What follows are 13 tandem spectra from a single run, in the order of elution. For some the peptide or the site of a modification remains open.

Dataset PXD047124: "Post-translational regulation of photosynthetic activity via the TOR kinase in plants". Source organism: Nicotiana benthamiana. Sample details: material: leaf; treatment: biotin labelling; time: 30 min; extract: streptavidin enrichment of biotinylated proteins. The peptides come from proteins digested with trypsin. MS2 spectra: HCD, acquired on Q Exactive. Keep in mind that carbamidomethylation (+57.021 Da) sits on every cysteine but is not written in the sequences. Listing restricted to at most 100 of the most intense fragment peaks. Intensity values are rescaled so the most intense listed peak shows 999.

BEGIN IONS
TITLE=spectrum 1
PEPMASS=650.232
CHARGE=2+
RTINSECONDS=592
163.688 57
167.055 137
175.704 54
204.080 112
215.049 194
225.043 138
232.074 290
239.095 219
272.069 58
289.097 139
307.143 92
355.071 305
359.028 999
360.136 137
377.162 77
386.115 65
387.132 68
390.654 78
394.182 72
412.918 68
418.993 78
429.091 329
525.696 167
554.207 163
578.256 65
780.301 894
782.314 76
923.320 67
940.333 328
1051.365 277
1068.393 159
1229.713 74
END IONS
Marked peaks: 307.143 y2, 554.207 y4, 780.301 y6, 390.654 y6 2+, 940.333 y7, 1068.393 y8, 232.074 b2, 360.136 b3, 1051.365 y8-NH3, 525.696 y8-H2O 2+, 204.080 a2, 289.097 int. CQ, 387.132 int. CPE
Proposed peptide: ACQCPECSCK (99%)
Modifications: only the fixed ones
Backbone bonds with an ion: 5 of 9
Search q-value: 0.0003

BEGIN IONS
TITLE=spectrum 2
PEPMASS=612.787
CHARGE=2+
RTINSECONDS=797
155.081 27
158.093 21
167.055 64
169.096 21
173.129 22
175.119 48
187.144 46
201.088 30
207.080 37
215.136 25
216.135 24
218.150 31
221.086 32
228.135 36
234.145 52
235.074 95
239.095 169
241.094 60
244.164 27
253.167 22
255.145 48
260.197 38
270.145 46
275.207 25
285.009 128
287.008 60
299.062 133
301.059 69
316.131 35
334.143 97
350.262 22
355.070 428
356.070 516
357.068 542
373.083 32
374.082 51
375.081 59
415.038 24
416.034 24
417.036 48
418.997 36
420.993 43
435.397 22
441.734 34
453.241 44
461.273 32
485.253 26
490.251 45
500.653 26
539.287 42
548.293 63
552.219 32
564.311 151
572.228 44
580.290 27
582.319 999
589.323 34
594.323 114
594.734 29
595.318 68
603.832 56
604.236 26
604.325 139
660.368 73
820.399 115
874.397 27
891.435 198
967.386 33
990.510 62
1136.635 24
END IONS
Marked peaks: 234.145 y2, 461.273 y4, 660.368 y6, 820.399 y7, 891.435 y8, 990.510 y9, 235.074 b2, 334.143 b3, 216.135 y2-H2O, 270.145 b3-CH4SO, 316.131 b3-H2O, 207.080 a2
Proposed peptide: M(ox)SVACAQNLSK (90%)
Modifications: oxidation on M1
Backbone bonds with an ion: 6 of 10
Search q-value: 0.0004

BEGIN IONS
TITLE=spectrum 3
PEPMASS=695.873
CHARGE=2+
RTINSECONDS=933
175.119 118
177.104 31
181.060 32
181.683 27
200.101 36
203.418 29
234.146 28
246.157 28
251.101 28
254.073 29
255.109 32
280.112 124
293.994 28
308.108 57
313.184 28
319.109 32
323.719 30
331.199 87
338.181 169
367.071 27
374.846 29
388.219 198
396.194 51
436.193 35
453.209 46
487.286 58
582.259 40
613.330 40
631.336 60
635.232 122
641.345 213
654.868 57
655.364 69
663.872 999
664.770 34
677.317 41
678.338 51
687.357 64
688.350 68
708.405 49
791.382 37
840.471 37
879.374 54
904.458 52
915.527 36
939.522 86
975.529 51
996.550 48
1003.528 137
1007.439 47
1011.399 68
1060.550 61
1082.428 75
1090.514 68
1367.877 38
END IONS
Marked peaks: 234.146 y2, 331.199 y3, 388.219 y4, 487.286 y5, 791.382 b7, 396.194 b7 2+, 904.458 b8, 1003.528 b9, 1060.550 b10, 313.184 y3-H2O, 996.550 b10-CH4SO, 975.529 a9, 663.872 p-CH4SO 2+, 687.357 p-NH3 2+
Proposed peptide: RVTTGEM(ox)LVGPSK (45%); alternatively RVTTGEM(ox)IVGPSK (45%)
The I/L forms fit the peaks equally well.

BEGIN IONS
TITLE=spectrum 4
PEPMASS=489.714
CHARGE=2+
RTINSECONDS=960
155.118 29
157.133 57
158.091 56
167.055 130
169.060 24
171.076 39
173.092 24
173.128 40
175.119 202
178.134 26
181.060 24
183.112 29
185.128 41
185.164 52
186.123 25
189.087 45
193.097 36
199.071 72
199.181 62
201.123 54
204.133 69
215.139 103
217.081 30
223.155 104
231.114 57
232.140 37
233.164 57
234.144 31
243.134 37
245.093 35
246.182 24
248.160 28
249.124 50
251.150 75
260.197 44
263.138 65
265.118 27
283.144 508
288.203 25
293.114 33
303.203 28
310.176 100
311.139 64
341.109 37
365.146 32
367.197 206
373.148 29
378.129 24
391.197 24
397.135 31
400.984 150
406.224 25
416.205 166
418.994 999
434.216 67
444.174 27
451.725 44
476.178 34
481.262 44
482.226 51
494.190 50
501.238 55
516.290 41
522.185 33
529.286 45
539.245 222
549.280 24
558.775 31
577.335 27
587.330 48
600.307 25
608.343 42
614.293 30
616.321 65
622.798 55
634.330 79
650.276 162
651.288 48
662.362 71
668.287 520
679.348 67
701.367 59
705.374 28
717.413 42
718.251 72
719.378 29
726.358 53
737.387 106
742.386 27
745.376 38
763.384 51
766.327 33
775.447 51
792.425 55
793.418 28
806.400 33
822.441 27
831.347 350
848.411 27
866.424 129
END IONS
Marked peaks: 310.176 y2, 367.197 y3, 482.226 y4, 539.245 y5, 668.287 y6, 831.347 y7, 311.139 b2, 650.276 y6-H2O, 283.144 a2
Proposed peptide: FYEGDGYK (99%)
Modifications: none
Backbone bonds with an ion: 6 of 7
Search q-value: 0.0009

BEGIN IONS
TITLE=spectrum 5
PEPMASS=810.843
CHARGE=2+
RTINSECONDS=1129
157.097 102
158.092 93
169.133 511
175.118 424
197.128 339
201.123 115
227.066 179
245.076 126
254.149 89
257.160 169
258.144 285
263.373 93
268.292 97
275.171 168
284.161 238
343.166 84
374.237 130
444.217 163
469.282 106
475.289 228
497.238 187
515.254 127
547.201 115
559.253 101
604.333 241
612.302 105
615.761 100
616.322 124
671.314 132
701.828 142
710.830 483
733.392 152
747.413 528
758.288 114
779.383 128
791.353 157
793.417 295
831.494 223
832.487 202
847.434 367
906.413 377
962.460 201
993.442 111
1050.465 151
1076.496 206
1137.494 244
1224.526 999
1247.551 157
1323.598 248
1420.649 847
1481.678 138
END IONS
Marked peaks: 275.171 y2, 374.237 y3, 475.289 y4, 604.333 y5, 847.434 y7, 962.460 y8, 1076.496 y9, 1247.551 y11, 245.076 b2, 257.160 y2-H2O, 258.144 y2-NH3, 615.761 y11-NH3 2+, 227.066 b2-H2O
Proposed peptide: EDEGNNDGWETVQK (99%)
Modifications: none
Backbone bonds with an ion: 9 of 13
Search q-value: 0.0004

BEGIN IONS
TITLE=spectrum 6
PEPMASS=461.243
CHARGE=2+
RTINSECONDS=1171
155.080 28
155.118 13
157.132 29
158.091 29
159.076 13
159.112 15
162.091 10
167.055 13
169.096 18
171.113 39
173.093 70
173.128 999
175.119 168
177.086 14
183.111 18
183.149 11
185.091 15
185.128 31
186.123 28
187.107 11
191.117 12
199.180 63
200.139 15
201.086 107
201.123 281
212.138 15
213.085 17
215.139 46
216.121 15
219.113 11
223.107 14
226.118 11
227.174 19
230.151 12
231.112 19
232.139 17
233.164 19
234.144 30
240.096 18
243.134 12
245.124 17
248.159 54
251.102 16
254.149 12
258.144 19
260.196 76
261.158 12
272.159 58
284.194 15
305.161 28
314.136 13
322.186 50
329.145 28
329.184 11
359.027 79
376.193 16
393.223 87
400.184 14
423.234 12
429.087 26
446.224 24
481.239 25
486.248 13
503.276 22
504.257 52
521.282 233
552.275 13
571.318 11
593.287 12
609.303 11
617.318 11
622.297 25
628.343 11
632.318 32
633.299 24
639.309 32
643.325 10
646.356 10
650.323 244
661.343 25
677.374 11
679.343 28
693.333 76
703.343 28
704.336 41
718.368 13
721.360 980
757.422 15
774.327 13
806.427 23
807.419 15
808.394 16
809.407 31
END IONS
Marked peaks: 175.119 y1, 322.186 y2, 393.223 y3, 521.282 y4, 650.323 y5, 721.360 y6, 201.123 b2, 272.159 b3, 158.091 y1-NH3, 305.161 y2-NH3, 376.193 y3-NH3, 504.257 y4-NH3, 632.318 y5-H2O, 633.299 y5-NH3, 703.343 y6-H2O, 704.336 y6-NH3, 183.111 b2-H2O, 254.149 b3-H2O, 173.128 a2, 157.132 int. LA-CO, 173.093 int. AE-CO, 185.128 int. LA, 191.117 int. AF-CO, 201.086 int. AE, 219.113 int. AF, 329.145 int. AEQ, 400.184 int. AEQA
Proposed peptide: SLAEQAFR (99%)
Modifications: none
Backbone bonds with an ion: 6 of 7
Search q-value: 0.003

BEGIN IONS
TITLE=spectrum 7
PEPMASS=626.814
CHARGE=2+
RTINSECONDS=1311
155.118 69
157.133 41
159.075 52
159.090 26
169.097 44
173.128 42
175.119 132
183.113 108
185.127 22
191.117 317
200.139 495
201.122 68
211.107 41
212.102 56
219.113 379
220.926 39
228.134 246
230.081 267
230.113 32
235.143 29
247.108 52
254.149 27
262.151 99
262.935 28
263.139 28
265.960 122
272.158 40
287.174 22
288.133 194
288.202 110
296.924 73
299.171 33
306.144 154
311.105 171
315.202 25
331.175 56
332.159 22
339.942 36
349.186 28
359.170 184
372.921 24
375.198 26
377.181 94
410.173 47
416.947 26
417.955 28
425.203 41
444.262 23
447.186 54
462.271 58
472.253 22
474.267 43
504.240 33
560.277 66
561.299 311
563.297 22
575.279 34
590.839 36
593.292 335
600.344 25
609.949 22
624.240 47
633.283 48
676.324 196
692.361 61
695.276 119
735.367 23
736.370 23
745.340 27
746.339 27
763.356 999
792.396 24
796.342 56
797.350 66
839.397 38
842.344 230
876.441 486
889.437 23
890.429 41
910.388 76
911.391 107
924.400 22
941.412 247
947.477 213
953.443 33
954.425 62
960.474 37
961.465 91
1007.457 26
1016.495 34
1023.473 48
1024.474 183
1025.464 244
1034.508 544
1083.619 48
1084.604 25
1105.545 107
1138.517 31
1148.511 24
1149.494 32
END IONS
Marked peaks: 175.119 y1, 288.202 y2, 474.267 y4, 561.299 y5, 676.324 y6, 763.356 y7, 876.441 y8, 947.477 y9, 1034.508 y10, 1105.545 y11, 219.113 b2, 306.144 b3, 377.181 b4, 745.340 y7-H2O, 1016.495 y10-H2O, 288.133 b3-H2O, 359.170 b4-H2O, 472.253 b5-H2O, 191.117 a2, 349.186 a4, 157.133 int. AI-CO, 159.075 int. AS, 173.128 int. IS-CO, 183.113 int. IS-H2O, 185.127 int. AI, 201.122 int. IS, 212.102 int. ASA-H2O, 230.113 int. ASA, 254.149 int. SAI-H2O, 272.158 int. SAI
Proposed peptide: FASAISDSGEIR (99%)
Modifications: none
Backbone bonds with an ion: 10 of 11
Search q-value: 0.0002
Probably co-isolated: LNLNYEEAER, 2+, precursor 625.80. Ions: 228.134 b2, 375.198 y3, 504.240 y4, 633.283 y5, 796.342 y6, 910.388 y7, 1023.473 y8

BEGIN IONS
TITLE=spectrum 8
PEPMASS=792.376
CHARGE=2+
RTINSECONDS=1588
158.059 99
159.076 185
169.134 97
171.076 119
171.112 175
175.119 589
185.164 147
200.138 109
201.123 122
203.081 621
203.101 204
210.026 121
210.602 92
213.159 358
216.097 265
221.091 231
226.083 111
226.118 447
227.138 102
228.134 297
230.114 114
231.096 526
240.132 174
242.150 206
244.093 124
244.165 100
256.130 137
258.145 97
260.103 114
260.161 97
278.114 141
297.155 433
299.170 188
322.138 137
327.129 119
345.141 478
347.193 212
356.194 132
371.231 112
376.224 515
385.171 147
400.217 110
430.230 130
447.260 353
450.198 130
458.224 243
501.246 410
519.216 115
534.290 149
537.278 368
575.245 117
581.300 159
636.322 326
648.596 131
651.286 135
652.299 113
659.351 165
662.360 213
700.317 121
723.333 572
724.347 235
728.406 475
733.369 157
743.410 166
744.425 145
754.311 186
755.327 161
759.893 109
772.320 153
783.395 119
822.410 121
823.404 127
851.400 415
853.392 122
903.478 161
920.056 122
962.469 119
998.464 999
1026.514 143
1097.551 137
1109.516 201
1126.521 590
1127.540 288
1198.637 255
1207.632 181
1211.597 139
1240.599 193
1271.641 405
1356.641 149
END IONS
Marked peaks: 175.119 y1, 537.278 y4, 652.299 y5, 723.333 y6, 851.400 y7, 998.464 y8, 1126.521 y9, 231.096 b2, 345.141 b3, 458.224 b4, 1109.516 y9-NH3, 327.129 b3-H2O, 203.101 a2, 430.230 a4, 356.194 int. NLQ
Proposed peptide: TENLQFQADSFQR (99%)
Modifications: none
Backbone bonds with an ion: 9 of 12
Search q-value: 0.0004

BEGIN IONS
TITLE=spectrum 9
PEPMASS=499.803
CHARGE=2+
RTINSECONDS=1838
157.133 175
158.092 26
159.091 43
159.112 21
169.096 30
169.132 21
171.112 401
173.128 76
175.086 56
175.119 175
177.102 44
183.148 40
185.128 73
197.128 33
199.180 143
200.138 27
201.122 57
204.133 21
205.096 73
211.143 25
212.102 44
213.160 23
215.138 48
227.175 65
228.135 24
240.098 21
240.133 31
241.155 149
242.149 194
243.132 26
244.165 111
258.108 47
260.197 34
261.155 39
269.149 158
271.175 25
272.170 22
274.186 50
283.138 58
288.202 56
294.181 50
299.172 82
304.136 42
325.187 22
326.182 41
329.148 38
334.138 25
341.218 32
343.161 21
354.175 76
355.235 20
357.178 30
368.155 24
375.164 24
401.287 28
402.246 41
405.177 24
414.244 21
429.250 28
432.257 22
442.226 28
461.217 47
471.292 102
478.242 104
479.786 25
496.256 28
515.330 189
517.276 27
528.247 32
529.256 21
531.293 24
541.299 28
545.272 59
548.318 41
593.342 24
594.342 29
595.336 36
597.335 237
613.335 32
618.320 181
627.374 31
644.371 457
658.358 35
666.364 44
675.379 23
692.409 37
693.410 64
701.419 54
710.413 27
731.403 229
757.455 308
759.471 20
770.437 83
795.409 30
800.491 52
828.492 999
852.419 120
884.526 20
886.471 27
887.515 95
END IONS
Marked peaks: 175.119 y1, 288.202 y2, 401.287 y3, 515.330 y4, 644.371 y5, 757.455 y6, 828.492 y7, 171.112 b2, 242.149 b3, 355.235 b4, 158.092 y1-NH3, 271.175 y2-NH3, 341.218 int. NLL, 357.178 int. IEN
Proposed peptide: AVAIENLLR (99%)
Modifications: none
Backbone bonds with an ion: 7 of 8
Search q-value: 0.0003

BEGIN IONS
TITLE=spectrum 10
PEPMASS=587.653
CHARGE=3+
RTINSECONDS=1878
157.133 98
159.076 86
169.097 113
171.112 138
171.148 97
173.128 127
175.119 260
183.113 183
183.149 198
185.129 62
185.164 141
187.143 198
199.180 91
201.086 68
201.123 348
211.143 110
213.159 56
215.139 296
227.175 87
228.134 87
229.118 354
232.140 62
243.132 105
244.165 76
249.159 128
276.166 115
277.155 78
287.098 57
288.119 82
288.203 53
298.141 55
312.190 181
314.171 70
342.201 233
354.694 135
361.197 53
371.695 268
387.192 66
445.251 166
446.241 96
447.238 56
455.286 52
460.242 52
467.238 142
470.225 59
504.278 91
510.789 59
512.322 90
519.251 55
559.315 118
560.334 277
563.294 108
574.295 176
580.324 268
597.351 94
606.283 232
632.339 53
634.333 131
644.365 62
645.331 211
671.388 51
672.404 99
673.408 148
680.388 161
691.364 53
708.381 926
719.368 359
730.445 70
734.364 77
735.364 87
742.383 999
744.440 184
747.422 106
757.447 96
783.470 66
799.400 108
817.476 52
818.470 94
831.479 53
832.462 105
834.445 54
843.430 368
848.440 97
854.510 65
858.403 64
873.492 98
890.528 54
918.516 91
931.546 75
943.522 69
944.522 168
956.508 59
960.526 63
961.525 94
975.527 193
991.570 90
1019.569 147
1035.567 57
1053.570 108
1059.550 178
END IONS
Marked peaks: 175.119 y1, 445.251 y4, 574.295 y5, 645.331 y6, 742.383 y7, 371.695 y7 2+, 843.430 y8, 956.508 y9, 1053.570 y10, 467.238 b3, 580.324 b4, 708.381 b5, 354.694 b5 2+, 918.516 b7, 1019.569 b8, 563.294 b4-NH3, 680.388 a5, 890.528 a7, 991.570 a8, 298.141 int. PAE, 312.190 int. PLT
Proposed peptide: RFYLQPLTPAEAAQR (99%)
Modifications: none
Backbone bonds with an ion: 10 of 14
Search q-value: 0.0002

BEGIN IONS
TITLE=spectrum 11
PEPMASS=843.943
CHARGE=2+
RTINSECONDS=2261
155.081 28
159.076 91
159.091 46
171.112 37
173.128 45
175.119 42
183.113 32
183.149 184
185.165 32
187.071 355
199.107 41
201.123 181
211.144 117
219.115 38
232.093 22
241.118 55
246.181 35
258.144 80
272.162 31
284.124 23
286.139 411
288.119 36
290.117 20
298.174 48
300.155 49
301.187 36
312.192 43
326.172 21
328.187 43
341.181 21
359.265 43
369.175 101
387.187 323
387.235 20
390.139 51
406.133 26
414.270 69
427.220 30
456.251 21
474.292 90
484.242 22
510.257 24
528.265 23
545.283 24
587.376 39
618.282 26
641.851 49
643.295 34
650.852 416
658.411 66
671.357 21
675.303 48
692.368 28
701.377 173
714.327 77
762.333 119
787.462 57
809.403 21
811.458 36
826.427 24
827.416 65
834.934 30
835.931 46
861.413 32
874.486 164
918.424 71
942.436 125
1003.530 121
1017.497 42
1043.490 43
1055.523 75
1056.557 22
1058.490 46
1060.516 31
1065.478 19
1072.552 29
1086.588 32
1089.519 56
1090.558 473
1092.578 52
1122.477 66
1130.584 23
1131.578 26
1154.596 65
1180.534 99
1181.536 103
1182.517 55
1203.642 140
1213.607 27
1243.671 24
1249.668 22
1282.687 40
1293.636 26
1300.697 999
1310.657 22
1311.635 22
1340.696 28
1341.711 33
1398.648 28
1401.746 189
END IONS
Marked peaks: 246.181 y2, 359.265 y3, 474.292 y4, 587.376 y5, 658.411 y6, 787.462 y7, 874.486 y8, 1003.530 y9, 1090.558 y10, 1203.642 y11, 1300.697 y12, 650.852 y12 2+, 1401.746 y13, 701.377 y13 2+, 187.071 b2, 286.139 b3, 387.187 b4, 484.242 b5, 1072.552 y10-H2O, 1282.687 y12-H2O, 641.851 y12-H2O 2+, 692.368 y13-H2O 2+, 369.175 b4-H2O, 159.076 a2, 258.144 a3, 834.934 p-H2O 2+, 171.112 int. AV, 173.128 int. VT-CO, 183.113 int. VT-H2O, 183.149 int. PL-CO, 199.107 int. TP, 201.123 int. VT, 211.144 int. PL, 272.162 int. AVT, 288.119 int. SEA, 298.174 int. VTP, 300.155 int. AID, 312.192 int. TPL, 328.187 int. DLV, 427.220 int. PLSE, 643.295 int. PLSESE
Proposed peptide: DAVTPLSESEAIDLVK (99%)
Modifications: none
Backbone bonds with an ion: 13 of 15
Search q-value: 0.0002

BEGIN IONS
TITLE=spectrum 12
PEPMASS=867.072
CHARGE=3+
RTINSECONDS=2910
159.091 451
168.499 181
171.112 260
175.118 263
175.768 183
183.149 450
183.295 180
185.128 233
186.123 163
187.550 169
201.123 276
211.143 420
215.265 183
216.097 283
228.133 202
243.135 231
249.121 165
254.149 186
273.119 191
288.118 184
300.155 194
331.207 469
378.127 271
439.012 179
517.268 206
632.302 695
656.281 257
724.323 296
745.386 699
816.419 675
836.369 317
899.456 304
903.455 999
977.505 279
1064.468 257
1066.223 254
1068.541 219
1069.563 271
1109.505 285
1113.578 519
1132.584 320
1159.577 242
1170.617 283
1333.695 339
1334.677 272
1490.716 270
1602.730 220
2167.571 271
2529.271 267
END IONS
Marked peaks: 175.118 y1, 331.207 y3, 517.268 y5, 632.302 y6, 745.386 y7, 816.419 y8, 903.455 y9, 1113.578 y11, 1490.716 y14, 171.112 b2, 836.369 b8, 1109.505 b10, 300.155 int. ALD, 378.127 int. FDD
Proposed peptide: AVYSNSDVCIFDDPLSALDADVGR (90%)
Modifications: only the fixed ones
Backbone bonds with an ion: 11 of 23
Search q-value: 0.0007

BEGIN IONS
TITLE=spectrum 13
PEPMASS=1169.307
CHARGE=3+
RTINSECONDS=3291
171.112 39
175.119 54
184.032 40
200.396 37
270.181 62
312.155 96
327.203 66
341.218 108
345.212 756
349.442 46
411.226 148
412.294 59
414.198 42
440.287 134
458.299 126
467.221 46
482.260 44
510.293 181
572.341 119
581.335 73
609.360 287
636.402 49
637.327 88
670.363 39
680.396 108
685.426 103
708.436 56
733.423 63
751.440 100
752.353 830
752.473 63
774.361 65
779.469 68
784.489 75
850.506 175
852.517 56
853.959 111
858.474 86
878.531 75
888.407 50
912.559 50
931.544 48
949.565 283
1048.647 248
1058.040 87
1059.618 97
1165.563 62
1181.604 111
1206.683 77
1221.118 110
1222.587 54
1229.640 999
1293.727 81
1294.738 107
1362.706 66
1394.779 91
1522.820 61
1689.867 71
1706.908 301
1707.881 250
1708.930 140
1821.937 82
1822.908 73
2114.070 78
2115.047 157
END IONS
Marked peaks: 345.212 y3, 458.299 y4, 572.341 y5, 685.426 y6, 784.489 y7, 912.559 y8, 1059.618 y9, 1206.683 y10, 1293.727 y11, 1394.779 y12, 1522.820 y13, 1706.908 y15, 853.959 y15 2+, 1821.937 y16, 1229.640 y23 2+, 270.181 b3, 440.287 b5, 636.402 b7, 751.440 b8, 850.506 b9, 949.565 b10, 1048.647 b11, 327.203 y3-H2O, 1689.867 y15-NH3, 1221.118 y23-NH3 2+, 733.423 b8-H2O, 931.544 b10-H2O, 412.294 a5, 171.112 int. GL, 312.155 int. PVD, 341.218 int. QVL, 411.226 int. PVDV, 414.198 int. PSQT, 467.221 int. PPGNT, 510.293 int. PVDVV, 609.360 int. PVDVVV, 1294.738 y11 13C
Proposed peptide: VGLVAPVDVVVPPGNTGLDPSQTSFFQVLNIPTK (98%)
Modifications: none
Backbone bonds with an ion: 20 of 33
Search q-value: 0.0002